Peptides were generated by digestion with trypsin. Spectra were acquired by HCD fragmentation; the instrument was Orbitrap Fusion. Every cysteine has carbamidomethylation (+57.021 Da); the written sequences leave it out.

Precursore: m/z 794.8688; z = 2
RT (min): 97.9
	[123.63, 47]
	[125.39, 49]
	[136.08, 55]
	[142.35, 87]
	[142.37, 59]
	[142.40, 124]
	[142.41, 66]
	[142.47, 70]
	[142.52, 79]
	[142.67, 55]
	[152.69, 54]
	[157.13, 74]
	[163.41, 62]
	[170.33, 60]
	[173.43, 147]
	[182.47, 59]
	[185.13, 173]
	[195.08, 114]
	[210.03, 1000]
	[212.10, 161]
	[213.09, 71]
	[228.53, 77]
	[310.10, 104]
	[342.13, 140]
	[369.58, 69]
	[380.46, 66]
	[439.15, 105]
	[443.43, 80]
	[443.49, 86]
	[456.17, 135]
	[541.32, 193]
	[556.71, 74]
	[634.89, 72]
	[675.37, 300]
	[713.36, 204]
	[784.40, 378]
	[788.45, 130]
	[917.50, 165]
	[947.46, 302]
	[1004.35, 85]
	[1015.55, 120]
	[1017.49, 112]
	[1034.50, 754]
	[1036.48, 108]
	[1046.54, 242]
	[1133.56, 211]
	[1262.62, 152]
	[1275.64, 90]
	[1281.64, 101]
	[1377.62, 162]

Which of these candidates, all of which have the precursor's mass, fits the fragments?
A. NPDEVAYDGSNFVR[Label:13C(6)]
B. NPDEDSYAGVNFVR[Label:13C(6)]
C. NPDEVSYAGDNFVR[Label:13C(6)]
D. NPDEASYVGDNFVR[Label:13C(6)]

Select C (NPDEVSYAGDNFVR[Label:13C(6)]).

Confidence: 99%
Assigned peaks:
immonium Y	136.08
b2-NH3	195.08
b2	212.10
internal PD	213.09
b3-NH3	310.10
internal PDE	342.13
b4-NH3	439.15
b4	456.17
y4	541.32
y6	713.36
y7	784.40
y8	947.46
y9-NH3	1017.49
y9	1034.50
y10	1133.56
y11	1262.62
y12	1377.62